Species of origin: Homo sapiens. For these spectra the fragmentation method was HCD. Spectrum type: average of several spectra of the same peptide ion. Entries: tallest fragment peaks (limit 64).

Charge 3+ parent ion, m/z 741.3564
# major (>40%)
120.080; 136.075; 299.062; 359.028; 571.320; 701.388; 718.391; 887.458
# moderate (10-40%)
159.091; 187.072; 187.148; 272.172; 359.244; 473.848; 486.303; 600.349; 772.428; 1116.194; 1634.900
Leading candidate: IGGEAC[Carbamidomethyl]LWGEYVDATNLTPR 90%
Modified residues: carbamidomethylation on C6; Explained intensity: 48%; Bonds covered: 6 of 19; Source protein: Beta-hexosaminidase subunit beta (HEXB, P07686); Residues: 482-501; Organism: Homo sapiens; Order taken from the database: I1-V12, L17-T18, P19-R20
Explained peaks: 136.075: Y immonium, 159.091: W immonium, 187.072: internal GE, 272.172: y2, 486.303: y4, 600.349: y5, 701.388: y6, 772.428: y7, 887.458: y8